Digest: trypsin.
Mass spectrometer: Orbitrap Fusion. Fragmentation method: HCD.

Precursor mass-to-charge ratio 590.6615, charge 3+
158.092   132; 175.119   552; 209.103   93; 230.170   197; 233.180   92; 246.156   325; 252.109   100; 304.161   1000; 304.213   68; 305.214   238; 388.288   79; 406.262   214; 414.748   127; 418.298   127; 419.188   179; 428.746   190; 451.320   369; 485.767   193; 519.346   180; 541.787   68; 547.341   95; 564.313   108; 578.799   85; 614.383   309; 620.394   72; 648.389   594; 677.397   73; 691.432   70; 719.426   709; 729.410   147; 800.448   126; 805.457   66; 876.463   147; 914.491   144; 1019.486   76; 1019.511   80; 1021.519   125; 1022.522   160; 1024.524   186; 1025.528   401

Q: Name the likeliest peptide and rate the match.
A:
  (+304.21)-TIEAHNADYK(+304.21) (very strong)

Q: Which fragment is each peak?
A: int(AH) = 209.103, int(HN) = 252.109, intact tag = 305.214, b(1) = 406.262, b(5)^2 = 428.746, y(1) = 451.320, b(6)^2 = 485.767, b(2) = 519.346, b(8)^2 = 578.799, y(2) = 614.383, a(3) = 620.394, b(3) = 648.389, a(4) = 691.432, b(4) = 719.426, y(3) = 729.410, y(4) = 800.448, y(5) = 914.491

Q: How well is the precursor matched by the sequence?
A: Calc. m/z 590.6608, error +1.2 ppm.

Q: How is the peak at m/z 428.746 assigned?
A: The identity of the m/z 428.746 peak is b(5)^2: the first 5 residues (TIEAH), charge 2+.